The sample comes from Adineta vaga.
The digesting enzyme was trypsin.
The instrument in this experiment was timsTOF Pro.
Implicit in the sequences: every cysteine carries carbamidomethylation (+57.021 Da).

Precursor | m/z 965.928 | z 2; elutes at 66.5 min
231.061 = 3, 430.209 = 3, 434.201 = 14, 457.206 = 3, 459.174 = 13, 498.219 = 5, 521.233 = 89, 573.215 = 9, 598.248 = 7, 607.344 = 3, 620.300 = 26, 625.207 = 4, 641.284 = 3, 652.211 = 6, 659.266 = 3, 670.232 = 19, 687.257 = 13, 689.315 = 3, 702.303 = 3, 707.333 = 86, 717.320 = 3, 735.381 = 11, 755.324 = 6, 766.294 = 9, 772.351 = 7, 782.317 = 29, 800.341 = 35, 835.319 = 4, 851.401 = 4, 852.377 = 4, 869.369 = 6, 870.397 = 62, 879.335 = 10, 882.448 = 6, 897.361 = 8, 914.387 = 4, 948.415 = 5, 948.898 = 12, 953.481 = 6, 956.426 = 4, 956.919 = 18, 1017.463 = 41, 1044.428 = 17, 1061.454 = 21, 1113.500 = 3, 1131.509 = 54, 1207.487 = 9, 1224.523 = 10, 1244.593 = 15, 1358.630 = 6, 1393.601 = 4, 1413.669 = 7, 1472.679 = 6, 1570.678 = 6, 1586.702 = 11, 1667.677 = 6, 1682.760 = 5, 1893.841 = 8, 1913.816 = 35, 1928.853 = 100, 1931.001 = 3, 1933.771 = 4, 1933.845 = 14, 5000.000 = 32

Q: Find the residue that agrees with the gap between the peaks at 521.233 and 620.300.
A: Here the gap is 99.067, a match for valine (V) with its residue mass of 99.068.

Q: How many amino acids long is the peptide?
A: Residues: 17.

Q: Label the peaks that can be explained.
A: y4+ (434.201), y5+ (521.233), y6+ (620.300), y7+ (707.333), y8+ (870.397), y9+ (1017.463), y10+ (1131.509), y11+ (1244.593), y12+ (1358.630), y13+ (1472.679), b2+ (231.061), b4+ (459.174), b5+ (573.215), b6+ (687.257), b7+ (800.341), b8+ (914.387), b9+ (1061.454), b10+ (1224.523), y10-H2O+ (1113.500), y14-NH3+ (1570.678), b6-NH3+ (670.232), b8-NH3+ (897.361), b9-NH3+ (1044.428), b10-NH3+ (1207.487), b12-NH3+ (1393.601), a6+ (659.266), a7+ (772.351), parent-H2O++ (956.919), internal LDNN (457.206)

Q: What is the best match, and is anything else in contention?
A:
1) DDLDNNLNFYSVSSDGR (99%)

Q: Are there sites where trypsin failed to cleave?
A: No, none.

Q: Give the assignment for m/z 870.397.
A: m/z 870.397 is due to y8+, that is, the last 8 residues (YSVSSDGR), charge 1+.

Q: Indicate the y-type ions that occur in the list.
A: y4, y5, y6, y7, y8, y9, y10, y11, y12 and y13.

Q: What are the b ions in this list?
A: b2, b4, b5, b6, b7, b8, b9 and b10.